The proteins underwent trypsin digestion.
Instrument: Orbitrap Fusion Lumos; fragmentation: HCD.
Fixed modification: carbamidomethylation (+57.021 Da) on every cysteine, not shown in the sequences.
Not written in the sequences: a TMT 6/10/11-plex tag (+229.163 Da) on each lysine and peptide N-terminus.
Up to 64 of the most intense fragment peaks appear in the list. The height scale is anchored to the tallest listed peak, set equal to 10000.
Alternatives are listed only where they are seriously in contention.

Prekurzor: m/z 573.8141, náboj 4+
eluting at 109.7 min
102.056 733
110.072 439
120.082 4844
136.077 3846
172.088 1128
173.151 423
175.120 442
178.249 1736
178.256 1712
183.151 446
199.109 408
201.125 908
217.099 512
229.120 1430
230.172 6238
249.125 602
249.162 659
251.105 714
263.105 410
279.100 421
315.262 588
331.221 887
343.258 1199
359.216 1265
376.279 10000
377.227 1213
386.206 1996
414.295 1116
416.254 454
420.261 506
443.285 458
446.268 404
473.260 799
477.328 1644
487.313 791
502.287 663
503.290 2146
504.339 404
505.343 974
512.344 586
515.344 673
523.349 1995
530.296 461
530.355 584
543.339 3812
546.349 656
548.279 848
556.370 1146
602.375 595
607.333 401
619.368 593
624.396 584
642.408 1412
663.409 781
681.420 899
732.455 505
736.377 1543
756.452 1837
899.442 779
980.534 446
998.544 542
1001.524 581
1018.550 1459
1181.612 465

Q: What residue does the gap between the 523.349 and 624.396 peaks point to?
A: Between the peaks lies a gap of 101.047, matching threonine (T), for which the residue mass is 101.048.

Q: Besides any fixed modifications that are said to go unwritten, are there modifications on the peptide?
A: None.

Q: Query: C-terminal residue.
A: Lysine [K].

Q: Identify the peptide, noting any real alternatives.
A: IAEVNFDYISTEGTFK
Match confidence: 0.99
Also possible: n/a

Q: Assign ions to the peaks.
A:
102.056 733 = immonium E
110.072 439 = unassigned
120.082 4844 = immonium F
136.077 3846 = immonium Y
172.088 1128 = unassigned
173.151 423 = unassigned
175.120 442 = unassigned
178.249 1736 = unassigned
178.256 1712 = unassigned
183.151 446 = unassigned
199.109 408 = unassigned
201.125 908 = internal-IS
217.099 512 = unassigned
229.120 1430 = internal-EV
230.172 6238 = cleaved tag
249.125 602 = internal-TF
249.162 659 = unassigned
251.105 714 = internal-DY-CO
263.105 410 = internal-FD
279.100 421 = internal-DY
315.262 588 = a1
331.221 887 = unassigned
343.258 1199 = b1
359.216 1265 = unassigned
376.279 10000 = y1
377.227 1213 = unassigned
386.206 1996 = unassigned
414.295 1116 = b2
416.254 454 = unassigned
420.261 506 = unassigned
443.285 458 = unassigned
446.268 404 = unassigned
473.260 799 = unassigned
477.328 1644 = unassigned
487.313 791 = unassigned
502.287 663 = unassigned
503.290 2146 = unassigned
504.339 404 = unassigned
505.343 974 = unassigned
512.344 586 = unassigned
515.344 673 = a3
523.349 1995 = y2
530.296 461 = unassigned
530.355 584 = unassigned
543.339 3812 = b3
546.349 656 = unassigned
548.279 848 = unassigned
556.370 1146 = unassigned
602.375 595 = unassigned
607.333 401 = unassigned
619.368 593 = unassigned
624.396 584 = y3
642.408 1412 = b4
663.409 781 = y4-H2O
681.420 899 = y4
732.455 505 = unassigned
736.377 1543 = unassigned
756.452 1837 = b5
899.442 779 = unassigned
980.534 446 = y7-H2O
998.544 542 = y7
1001.524 581 = b7-NH3
1018.550 1459 = b7
1181.612 465 = b8